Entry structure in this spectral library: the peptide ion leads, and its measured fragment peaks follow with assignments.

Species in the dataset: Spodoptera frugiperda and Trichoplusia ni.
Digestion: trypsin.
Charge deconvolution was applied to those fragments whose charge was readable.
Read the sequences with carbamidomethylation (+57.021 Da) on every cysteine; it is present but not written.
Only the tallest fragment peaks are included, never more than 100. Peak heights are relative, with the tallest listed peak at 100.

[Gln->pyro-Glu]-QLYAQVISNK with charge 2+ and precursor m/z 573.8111
(120.081 1); (129.102 15) <y1-18>; (136.076 100) <Imm-Y>; (147.113 11) <y1>
(175.090 1); (175.118 5); (183.112 2) <internal-IS-18>; (187.107 2)
(197.129 9) <a2>; (199.181 10); (200.103 11) <internal-AQ>; (200.139 2) <internal-QV-28>
(201.087 7); (201.124 1) <internal-IS>; (202.081 2) <internal-SN>; (203.085 5)
(207.113 8) <b2-18>; (213.160 2) <internal-VI>; (215.103 5); (215.140 2)
(217.137 6); (225.123 4) <b2>; (226.118 2); (227.175 2)
(228.133 4) <internal-QV>; (235.107 9) <internal-YA>; (235.142 1); (243.134 7)
(244.130 4) <y2-17>; (245.130 2); (261.089 2); (261.156 12) <y2>
(278.114 2); (299.172 6) <internal-AQV>; (312.119 8); (313.153 4)
(314.172 2); (330.131 16); (331.162 6) <y3-17>; (332.129 8)
(335.696 4) <y6-18(2+)>; (342.204 7); (348.188 61) <y3>; (360.192 11) <a3>
(363.165 13) <internal-YAQ>; (367.162 4); (372.176 6); (387.272 4)
(388.187 55) <b3>; (417.218 2); (427.255 2); (441.272 2)
(443.215 5); (445.210 1); (459.224 33) <b4>; (461.170 2)
(461.272 47) <y4>; (464.259 1); (476.252 6) <internal-LYAQ>; (516.310 1)
(529.243 2); (540.347 1); (543.319 2) <y5-17>; (560.341 50) <y5>
(587.283 16) <b5>; (630.359 6); (658.352 2) <a6>; (670.390 4) <y6-18>
(671.373 22) <y6-17>; (686.350 13) <b6>; (688.400 39) <y6>; (724.401 1)
(742.410 5) <y7-17>; (744.399 12); (759.438 43) <y7>; (814.405 2)
(831.434 11); (902.470 5); (903.501 2); (922.496 6) <y8>
(928.644 1); (999.521 1); (1016.518 4)
Est. probability: 99%

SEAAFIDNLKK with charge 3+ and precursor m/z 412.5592
(120.081 100) <Imm-F>; (122.173 5); (126.055 13); (126.160 5)
(129.102 38) <y1-18>; (130.086 7) <y1-17>; (136.076 9); (141.103 7)
(143.082 9) <internal-AA>; (147.113 12) <y1>; (150.635 5); (154.050 26)
(155.082 6); (159.092 10); (171.076 26); (175.118 10)
(175.553 7); (181.133 6); (183.076 8); (189.087 68) <a2>
(190.093 6); (191.118 36) <internal-AF-28>; (196.556 6); (198.358 7)
(217.082 48) <b2>; (219.111 7) <internal-AF>; (221.129 7); (230.077 10) <internal-DN>
(233.165 26); (244.165 44); (269.183 8); (275.206 13) <y2>
(306.370 7); (343.161 29) <internal-IDN>; (354.705 25); (369.229 9)
(425.264 10); (426.267 10); (439.258 10) <y7(2+)>; (502.337 8) <y4>
(530.302 10); (600.338 8) <y5-17>; (617.364 63) <y5>; (725.435 8)
(730.452 69) <y6>; (877.508 11) <y7>; (878.528 12); (962.448 7)
Est. probability: 99%